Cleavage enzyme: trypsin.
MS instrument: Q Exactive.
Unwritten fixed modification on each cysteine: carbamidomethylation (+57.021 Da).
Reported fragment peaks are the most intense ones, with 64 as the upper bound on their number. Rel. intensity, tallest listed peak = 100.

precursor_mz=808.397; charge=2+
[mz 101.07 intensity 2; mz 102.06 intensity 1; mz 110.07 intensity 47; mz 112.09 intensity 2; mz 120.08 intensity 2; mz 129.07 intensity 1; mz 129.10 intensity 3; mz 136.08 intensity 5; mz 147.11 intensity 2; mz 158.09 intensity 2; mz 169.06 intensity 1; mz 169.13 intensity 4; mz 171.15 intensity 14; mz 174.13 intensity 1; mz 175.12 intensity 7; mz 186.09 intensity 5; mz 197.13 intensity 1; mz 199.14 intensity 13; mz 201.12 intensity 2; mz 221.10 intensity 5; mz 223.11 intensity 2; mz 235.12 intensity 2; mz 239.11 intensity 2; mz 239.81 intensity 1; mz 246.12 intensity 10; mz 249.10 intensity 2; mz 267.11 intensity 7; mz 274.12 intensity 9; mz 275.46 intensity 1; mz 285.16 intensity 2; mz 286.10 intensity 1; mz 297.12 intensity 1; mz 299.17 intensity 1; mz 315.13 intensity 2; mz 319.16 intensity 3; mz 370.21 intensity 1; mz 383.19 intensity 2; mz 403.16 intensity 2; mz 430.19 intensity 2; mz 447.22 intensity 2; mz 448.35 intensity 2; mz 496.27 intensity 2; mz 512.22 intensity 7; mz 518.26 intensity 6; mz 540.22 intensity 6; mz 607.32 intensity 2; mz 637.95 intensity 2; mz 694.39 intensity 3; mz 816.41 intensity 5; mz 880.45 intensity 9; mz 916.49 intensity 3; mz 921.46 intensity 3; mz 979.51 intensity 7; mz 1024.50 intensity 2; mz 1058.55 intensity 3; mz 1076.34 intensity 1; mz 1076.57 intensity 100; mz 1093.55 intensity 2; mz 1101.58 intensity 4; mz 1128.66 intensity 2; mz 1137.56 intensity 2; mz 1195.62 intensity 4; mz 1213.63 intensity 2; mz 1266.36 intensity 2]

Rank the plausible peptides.
SWEHPVGEIGVSYR (99%)

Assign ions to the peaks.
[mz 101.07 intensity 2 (n/a); mz 102.06 intensity 1 (imm. E); mz 110.07 intensity 47 (imm. H); mz 112.09 intensity 2 (imm. R-17); mz 120.08 intensity 2 (n/a); mz 129.07 intensity 1 (n/a); mz 129.10 intensity 3 (n/a); mz 136.08 intensity 5 (imm. Y); mz 147.11 intensity 2 (n/a); mz 158.09 intensity 2 (y1-17); mz 169.06 intensity 1 (n/a); mz 169.13 intensity 4 (int PV-28); mz 171.15 intensity 14 (n/a); mz 174.13 intensity 1 (n/a); mz 175.12 intensity 7 (y1); mz 186.09 intensity 5 (n/a); mz 197.13 intensity 1 (int PV); mz 199.14 intensity 13 (n/a); mz 201.12 intensity 2 (n/a); mz 221.10 intensity 5 (n/a); mz 223.11 intensity 2 (n/a); mz 235.12 intensity 2 (int HP); mz 239.11 intensity 2 (int EH-28); mz 239.81 intensity 1 (n/a); mz 246.12 intensity 10 (a2); mz 249.10 intensity 2 (int EH-18); mz 267.11 intensity 7 (int EH); mz 274.12 intensity 9 (b2); mz 275.46 intensity 1 (n/a); mz 285.16 intensity 2 (n/a); mz 286.10 intensity 1 (n/a); mz 297.12 intensity 1 (n/a); mz 299.17 intensity 1 (n/a); mz 315.13 intensity 2 (n/a); mz 319.16 intensity 3 (n/a); mz 370.21 intensity 1 (n/a); mz 383.19 intensity 2 (int PVGE); mz 403.16 intensity 2 (b3); mz 430.19 intensity 2 (n/a); mz 447.22 intensity 2 (n/a); mz 448.35 intensity 2 (n/a); mz 496.27 intensity 2 (int PVGEI); mz 512.22 intensity 7 (a4); mz 518.26 intensity 6 (n/a); mz 540.22 intensity 6 (b4); mz 607.32 intensity 2 (y11^2); mz 637.95 intensity 2 (n/a); mz 694.39 intensity 3 (y6); mz 816.41 intensity 5 (n/a); mz 880.45 intensity 9 (y8); mz 916.49 intensity 3 (n/a); mz 921.46 intensity 3 (n/a); mz 979.51 intensity 7 (y9); mz 1024.50 intensity 2 (n/a); mz 1058.55 intensity 3 (y10-18); mz 1076.34 intensity 1 (n/a); mz 1076.57 intensity 100 (y10); mz 1093.55 intensity 2 (n/a); mz 1101.58 intensity 4 (n/a); mz 1128.66 intensity 2 (n/a); mz 1137.56 intensity 2 (n/a); mz 1195.62 intensity 4 (y11-18); mz 1213.63 intensity 2 (y11); mz 1266.36 intensity 2 (n/a)]
Likely also present: VVEGQSVVNAIAQGDK (2+, m/z 807.43): 147.11 y1; 199.14 b2; 319.16 y3; 447.22 y4; 518.26 y5; 816.41 y8; 1101.58 y11